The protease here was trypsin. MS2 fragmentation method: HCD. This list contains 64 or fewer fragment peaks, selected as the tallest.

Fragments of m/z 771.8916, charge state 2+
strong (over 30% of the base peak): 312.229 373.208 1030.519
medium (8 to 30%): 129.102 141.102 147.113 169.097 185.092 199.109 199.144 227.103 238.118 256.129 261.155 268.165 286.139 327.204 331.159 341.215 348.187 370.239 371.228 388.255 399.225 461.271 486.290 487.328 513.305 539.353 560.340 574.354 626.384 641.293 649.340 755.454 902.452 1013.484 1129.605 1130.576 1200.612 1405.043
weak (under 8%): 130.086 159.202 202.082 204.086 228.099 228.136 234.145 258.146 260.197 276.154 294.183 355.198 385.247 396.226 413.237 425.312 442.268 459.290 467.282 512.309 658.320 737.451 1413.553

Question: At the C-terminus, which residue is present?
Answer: Lysine [K].

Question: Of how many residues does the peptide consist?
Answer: Its length is 15 residues.

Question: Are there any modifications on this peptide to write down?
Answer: No, nothing to report.

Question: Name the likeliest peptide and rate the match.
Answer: ASSPAVQTNSNIPEK
Posterior probability: 99%

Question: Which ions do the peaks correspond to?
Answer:
129.102 y1-H2O
130.086 y1-NH3
147.113 y1
228.099 b3-H2O
238.118 int. SPA-H2O
256.129 int. SPA
258.146 y2-H2O
268.165 int. PAV
276.154 y2
355.198 y3-H2O
373.208 y3
396.226 int. PAVQ
486.290 y4
649.340 y12²⁺
902.452 y8
1013.484 y9-NH3
1030.519 y9
1129.605 y10
1200.612 y11

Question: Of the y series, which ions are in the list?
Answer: y1, y2, y3, y4, y8, y9, y10, y11 and y12.

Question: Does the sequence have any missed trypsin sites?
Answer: Count: 0.